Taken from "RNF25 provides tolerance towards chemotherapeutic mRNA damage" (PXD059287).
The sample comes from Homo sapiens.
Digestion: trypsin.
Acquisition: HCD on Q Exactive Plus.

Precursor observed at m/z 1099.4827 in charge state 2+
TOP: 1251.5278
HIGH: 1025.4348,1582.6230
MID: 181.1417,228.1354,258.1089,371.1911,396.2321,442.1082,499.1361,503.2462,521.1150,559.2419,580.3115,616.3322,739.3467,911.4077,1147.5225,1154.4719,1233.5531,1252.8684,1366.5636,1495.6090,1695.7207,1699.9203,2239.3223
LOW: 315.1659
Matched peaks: 181.1417 -> y1 +R[Label:13C(6)] | 396.2321 -> y3 +SQ | 739.3467 -> y6 +NND | 911.4077 -> y8 +GD | 1025.4348 -> y10 +GG | 1154.4719 -> y11 +E | 1251.5278 -> y12 +P | 1366.5636 -> y13 +D | 1495.6090 -> y14 +E | 1582.6230 -> y15 +S | 1695.7207 -> y16 +L | 503.2462 -> b5 | 616.3322 -> b6 +L | 258.1089 -> b3-H2O | 371.1911 -> b4-H2O | 228.1354 -> LN internal | 315.1659 -> SLN internal
Peptide candidates: {"TSSLNLSEDPEGGGDNNDSQR[Label:13C(6)]": "99%"}
Modified residues: a heavy SILAC label on R21
Chemical formula: C78[13C]6H134N28O41
Monoisotopic mass: 2196.9463 Da
Mass error: +2.1 ppm
Share of listed intensity explained: 81%
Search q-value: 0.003
Source protein: Roquin-1 (RC3H1, Q5TC82)
Position in protein: 1104-1124